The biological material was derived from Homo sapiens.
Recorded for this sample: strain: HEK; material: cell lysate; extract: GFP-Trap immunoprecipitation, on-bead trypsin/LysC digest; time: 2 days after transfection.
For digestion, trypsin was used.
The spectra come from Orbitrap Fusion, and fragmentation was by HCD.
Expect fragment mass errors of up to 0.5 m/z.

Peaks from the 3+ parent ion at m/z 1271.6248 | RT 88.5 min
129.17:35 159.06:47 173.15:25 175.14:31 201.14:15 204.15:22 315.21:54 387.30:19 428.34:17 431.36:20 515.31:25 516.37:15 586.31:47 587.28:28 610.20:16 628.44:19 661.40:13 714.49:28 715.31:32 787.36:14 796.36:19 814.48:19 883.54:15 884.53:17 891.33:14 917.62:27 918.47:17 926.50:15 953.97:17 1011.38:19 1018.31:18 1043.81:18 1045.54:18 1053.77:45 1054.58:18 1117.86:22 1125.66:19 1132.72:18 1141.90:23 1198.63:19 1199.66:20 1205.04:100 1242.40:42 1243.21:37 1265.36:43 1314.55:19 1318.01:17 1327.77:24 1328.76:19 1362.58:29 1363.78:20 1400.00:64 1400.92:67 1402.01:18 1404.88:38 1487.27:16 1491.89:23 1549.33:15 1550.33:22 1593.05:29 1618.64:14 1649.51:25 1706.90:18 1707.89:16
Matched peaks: y1 +R at 175.14, y9 at 1018.31, y15 at 1706.90, y21 2+ at 1242.40, y24 2+ +PID at 1404.88, y26 2+ +SS at 1491.89, y27 2+ +D at 1549.33, y28 2+ +S at 1593.05, y29 2+ +L at 1649.51, y31 3+ +WQ at 1205.04, b2 +TV at 201.14, b3 +W at 387.30, b4 +Q at 515.31, b5 +L at 628.44, b6 +S at 715.31, b18 2+ at 1053.77, y7-NH3 at 787.36, a2 at 173.15, y8 or b8 at 917.62, precursor-H2O 3+ at 1265.36, imm(W) at 159.06, y15 iso1 at 1707.89
Ranking:
#1 TVWQLSDSSPIDHLNFHKPDFSELTLNGSLEER picked at isotope +1 (0.75)
Precursor neutral mass: 3811.853 Da (M+1 peak)